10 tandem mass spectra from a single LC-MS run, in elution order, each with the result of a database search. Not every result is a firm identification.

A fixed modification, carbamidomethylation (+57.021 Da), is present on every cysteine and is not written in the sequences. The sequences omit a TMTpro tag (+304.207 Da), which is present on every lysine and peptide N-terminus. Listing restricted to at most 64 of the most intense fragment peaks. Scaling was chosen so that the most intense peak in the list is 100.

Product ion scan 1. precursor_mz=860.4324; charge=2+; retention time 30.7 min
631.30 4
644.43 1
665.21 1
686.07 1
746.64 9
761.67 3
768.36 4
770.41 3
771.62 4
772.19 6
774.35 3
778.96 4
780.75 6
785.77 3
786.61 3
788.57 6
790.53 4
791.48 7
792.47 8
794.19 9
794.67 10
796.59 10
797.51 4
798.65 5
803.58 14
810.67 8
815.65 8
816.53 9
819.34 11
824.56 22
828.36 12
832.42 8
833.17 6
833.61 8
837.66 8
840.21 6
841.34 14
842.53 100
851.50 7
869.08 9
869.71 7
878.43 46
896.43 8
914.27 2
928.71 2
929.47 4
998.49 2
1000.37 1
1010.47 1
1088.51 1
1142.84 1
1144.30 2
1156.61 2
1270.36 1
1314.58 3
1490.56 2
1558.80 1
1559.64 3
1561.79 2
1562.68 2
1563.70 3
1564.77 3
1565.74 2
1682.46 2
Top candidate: TGTGVAHCPSSNAR selected as M+1
Est. probability: 15%
Alternatives: TGTGVAHCPSSN[+0.9840]AR, probability 15%
Deamidation and a 13C precursor both add about 1 Da.
Observed mass: 1718.850 Da (M+1 peak)
Peaks accounted for, taking the likeliest candidate: 631.30 = y6, 1088.51 = b8

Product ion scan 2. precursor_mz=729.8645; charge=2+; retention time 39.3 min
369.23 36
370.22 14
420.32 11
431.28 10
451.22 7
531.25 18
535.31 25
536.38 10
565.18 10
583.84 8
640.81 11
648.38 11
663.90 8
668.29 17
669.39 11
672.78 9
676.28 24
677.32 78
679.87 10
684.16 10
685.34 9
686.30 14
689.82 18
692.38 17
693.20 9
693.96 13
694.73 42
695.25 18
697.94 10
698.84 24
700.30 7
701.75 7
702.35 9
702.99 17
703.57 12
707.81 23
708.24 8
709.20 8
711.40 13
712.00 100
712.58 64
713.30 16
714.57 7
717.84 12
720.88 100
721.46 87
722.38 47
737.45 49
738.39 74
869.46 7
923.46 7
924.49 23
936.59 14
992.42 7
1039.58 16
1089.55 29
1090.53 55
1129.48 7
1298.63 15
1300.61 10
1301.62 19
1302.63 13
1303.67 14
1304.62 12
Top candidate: no reliable match
Observed mass: 1457.714 Da

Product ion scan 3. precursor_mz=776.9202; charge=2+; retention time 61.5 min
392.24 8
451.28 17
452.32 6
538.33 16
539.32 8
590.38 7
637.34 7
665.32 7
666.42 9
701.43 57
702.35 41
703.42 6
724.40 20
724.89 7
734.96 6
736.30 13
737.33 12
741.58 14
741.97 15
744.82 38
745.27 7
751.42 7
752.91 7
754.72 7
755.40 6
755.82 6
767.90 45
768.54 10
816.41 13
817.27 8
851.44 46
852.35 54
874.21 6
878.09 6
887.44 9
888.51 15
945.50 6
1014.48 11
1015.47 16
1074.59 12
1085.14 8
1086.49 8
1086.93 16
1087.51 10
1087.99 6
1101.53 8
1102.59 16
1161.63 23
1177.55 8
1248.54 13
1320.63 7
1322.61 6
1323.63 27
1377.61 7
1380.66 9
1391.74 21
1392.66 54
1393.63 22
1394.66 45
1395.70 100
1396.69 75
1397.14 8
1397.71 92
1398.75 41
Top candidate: SSWADYSK selected as M+1
Est. probability: 99%
Alternatives: nothing close
Explained intensity: 21%
Observed mass: 1551.826 Da (M+1 peak)
Peaks accounted for: 392.24 = b1, 451.28 = y1 or a2, 538.33 = y2, 637.34 = a3, 665.32 = b3, 701.43 = y3, 736.30 = b4, 767.90 = p-H2O++, 816.41 = y4, 817.27 = y4 isotope, 851.44 = b5, 887.44 = y5, 1014.48 = b6, 1101.53 = b7

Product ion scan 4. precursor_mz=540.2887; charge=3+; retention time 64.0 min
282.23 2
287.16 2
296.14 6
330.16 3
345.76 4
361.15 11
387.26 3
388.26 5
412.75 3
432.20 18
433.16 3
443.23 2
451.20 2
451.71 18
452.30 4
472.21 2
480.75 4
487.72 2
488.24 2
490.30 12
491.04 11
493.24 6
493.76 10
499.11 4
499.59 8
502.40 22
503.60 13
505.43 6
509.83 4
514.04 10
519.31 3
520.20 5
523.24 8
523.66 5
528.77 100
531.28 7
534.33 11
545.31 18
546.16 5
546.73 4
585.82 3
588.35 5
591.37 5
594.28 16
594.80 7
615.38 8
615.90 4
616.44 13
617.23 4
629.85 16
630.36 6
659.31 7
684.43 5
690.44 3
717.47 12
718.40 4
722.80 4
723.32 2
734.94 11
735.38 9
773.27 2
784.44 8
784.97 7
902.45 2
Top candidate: PADANETAIAWR
Est. probability: 99%
Alternatives: nothing close
Explained intensity: 54%
Observed mass: 1617.844 Da
Peaks accounted for: 361.15 = y2, 432.20 = y3, 433.16 = y3 isotope, 451.71 = b6++, 480.75 = y8++, 502.40 = b7++, 528.77 = b8-H2O++, 534.33 = p-H2O+++, 545.31 = y4, 546.16 = y4 isotope, 588.35 = b3, 594.28 = b9++, 616.44 = y5, 629.85 = b10++, 659.31 = b4, 717.47 = y6, 718.40 = y6 isotope, 902.45 = b6

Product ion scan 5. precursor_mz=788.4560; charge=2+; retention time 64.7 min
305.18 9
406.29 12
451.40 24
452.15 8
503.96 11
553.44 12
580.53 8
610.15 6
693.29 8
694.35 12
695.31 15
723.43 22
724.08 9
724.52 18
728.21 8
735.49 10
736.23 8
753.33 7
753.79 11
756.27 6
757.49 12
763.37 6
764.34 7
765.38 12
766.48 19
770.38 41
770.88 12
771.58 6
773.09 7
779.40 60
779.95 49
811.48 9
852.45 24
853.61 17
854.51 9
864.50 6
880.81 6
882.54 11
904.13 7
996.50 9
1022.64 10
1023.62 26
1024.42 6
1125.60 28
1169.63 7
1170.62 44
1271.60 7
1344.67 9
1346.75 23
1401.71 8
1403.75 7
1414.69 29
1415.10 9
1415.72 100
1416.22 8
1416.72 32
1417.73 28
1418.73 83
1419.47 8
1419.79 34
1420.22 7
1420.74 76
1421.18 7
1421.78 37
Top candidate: TFGLSANEK selected as M+1
Est. probability: 50%
Alternatives: TFGLSAN[+0.9840]EK, probability 40%
Deamidation and a 13C precursor both add about 1 Da.
Observed mass: 1574.897 Da (M+1 peak)
Peaks accounted for, taking the likeliest candidate: 406.29 = b1, 451.40 = y1, 553.44 = b2, 580.53 = y2, 610.15 = b3, 694.35 = y3, 723.43 = b4, 765.38 = y4, 779.40 = p-H2O++, 852.45 = y5, 853.61 = y5 isotope, 864.50 = b6-NH3, 1022.64 = y7, 1169.63 = y8

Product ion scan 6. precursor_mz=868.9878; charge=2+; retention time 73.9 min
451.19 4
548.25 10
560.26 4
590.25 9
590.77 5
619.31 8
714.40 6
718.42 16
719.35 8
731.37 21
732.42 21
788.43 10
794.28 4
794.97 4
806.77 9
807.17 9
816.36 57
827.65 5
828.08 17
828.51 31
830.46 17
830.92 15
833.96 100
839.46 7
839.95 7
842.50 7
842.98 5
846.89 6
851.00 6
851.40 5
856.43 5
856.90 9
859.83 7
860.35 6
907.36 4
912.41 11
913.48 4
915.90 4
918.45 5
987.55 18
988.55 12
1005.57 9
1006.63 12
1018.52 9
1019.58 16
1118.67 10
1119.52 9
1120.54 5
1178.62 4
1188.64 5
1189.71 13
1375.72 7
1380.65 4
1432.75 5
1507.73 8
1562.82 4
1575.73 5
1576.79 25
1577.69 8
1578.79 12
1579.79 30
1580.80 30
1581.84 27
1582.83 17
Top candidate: GGEAVTSVPFNVVR selected as M+1
Est. probability: 75%
Alternatives: GGEAVTSVPFN[+0.9840]VVR, probability 5%
Deamidation and a 13C precursor both add about 1 Da.
Observed mass: 1735.961 Da (M+1 peak)
Peaks accounted for, taking the likeliest candidate: 548.25 = b3, 619.31 = b4, 714.40 = y6-NH3, 718.42 = b5, 719.35 = b5 isotope, 731.37 = y6, 830.46 = y7, 987.55 = b8-H2O, 988.55 = b8-H2O isotope, 1005.57 = b8, 1018.52 = y9, 1188.64 = y11

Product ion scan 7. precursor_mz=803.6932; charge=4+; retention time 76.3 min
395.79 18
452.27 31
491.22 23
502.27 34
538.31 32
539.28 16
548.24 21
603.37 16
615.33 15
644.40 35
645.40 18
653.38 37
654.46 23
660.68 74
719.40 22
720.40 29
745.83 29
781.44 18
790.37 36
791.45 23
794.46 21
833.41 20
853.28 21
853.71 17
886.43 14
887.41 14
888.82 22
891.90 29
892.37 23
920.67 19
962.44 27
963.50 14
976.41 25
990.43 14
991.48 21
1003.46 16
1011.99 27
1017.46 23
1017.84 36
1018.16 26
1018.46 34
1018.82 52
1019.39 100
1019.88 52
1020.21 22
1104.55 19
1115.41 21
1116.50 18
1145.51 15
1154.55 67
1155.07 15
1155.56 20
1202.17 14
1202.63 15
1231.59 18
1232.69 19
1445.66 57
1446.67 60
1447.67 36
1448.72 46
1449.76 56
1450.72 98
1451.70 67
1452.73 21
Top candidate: QDVADVALDGDKDAIATLHDSK selected as M+2
Est. probability: 99%
Alternatives: nothing close
Explained intensity: 29%
Observed mass: 3210.744 Da (M+2 peak)
Peaks accounted for: 395.79 = y4++, 452.27 = y5++, 538.31 = y2, 548.24 = b2, 603.37 = y11+++, 653.38 = y3, 660.68 = y13+++, 790.37 = y4, 791.45 = y4 isotope, 833.41 = b5, 853.28 = b19+++, 886.43 = y5-NH3, 920.67 = b21+++ or y21-H2O+++, 976.41 = b13++, 990.43 = y13++, 1003.46 = b7, 1011.99 = b14++, 1104.55 = y15++, 1154.55 = b17++, 1231.59 = b9

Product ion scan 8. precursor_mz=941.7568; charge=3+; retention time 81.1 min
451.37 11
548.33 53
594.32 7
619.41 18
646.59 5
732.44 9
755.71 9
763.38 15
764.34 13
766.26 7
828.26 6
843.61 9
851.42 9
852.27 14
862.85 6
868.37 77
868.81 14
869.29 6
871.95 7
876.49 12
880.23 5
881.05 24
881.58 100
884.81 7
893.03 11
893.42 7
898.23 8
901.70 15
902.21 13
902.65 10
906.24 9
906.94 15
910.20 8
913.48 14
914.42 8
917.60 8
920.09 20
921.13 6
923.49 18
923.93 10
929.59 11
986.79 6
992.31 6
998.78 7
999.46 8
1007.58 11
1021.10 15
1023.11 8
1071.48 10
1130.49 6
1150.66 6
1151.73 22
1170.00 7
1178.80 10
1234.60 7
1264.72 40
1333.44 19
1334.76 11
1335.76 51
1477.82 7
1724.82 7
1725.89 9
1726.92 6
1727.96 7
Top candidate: DVSMDFAYGESFTESSPEAYER selected as M+2
Est. probability: 75%
Alternatives: nothing close
Observed mass: 2822.249 Da (M+2 peak)
Peaks accounted for: 766.26 = y13++, 851.42 = y7, 852.27 = b5, 868.81 = b13-H2O++, 876.49 = y15++, 999.46 = b6

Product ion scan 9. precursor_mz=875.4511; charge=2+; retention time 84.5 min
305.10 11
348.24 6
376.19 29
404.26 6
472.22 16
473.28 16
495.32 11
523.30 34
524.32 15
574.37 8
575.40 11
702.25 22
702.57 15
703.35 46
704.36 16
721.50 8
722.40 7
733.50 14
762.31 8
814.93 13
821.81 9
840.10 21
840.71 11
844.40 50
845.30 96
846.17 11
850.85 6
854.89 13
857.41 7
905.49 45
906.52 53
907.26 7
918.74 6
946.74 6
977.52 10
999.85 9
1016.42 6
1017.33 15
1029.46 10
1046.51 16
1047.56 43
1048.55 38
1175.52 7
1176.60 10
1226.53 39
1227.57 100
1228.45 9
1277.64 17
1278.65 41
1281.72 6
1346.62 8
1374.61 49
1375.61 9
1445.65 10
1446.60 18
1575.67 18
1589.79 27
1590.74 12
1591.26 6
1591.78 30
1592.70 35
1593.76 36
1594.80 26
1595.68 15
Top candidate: AFPLGDWGEPAER selected as M+1
Est. probability: 99%
Alternatives: nothing close
Explained intensity: 26%
Observed mass: 1748.888 Da (M+1 peak)
Peaks accounted for: 348.24 = a1, 376.19 = b1, 472.22 = y4, 495.32 = a2, 523.30 = b2, 524.32 = b2 isotope, 733.50 = b4, 844.40 = y7, 905.49 = b6, 1016.42 = y9, 1226.53 = y11, 1277.64 = b9, 1374.61 = b10, 1375.61 = b10 isotope, 1445.65 = b11

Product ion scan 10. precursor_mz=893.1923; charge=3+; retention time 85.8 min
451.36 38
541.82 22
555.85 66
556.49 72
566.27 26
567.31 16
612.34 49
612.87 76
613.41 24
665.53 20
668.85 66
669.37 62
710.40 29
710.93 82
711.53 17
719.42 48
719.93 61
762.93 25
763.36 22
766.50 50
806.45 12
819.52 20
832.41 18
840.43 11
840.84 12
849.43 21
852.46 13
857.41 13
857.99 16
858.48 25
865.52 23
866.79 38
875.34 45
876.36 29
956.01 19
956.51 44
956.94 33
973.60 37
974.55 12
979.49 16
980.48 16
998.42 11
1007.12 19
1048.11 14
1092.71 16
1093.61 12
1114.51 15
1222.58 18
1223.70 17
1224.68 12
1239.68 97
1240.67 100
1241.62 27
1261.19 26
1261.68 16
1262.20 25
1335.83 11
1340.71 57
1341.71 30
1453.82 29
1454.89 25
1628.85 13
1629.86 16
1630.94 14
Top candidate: LLISGNAHIITPYNVTVDK selected as M+1
Est. probability: 99%
Alternatives: nothing close
Explained intensity: 41%
Observed mass: 2676.555 Da (M+1 peak)
Peaks accounted for: 451.36 = y1, 555.85 = b8++, 566.27 = y2, 612.87 = b9++, 665.53 = y3, 668.85 = b10++, 719.93 = b11++, 766.50 = y4, 849.43 = b13++, 852.46 = y12++, 865.52 = y5, 956.51 = b15++, 973.60 = b7 or y15++, 979.49 = y6, 1092.71 = b8-H2O, 1239.68 = y8, 1340.71 = y9, 1341.71 = y9 isotope, 1453.82 = y10, 1454.89 = y10 isotope

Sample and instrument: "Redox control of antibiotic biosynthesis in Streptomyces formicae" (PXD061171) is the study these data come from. The biological material was derived from Streptomyces formicae. Proteolysis: trypsin. Spectra were acquired by CID fragmentation; the instrument was Orbitrap Eclipse. Expect fragment mass errors of up to 0.5 m/z.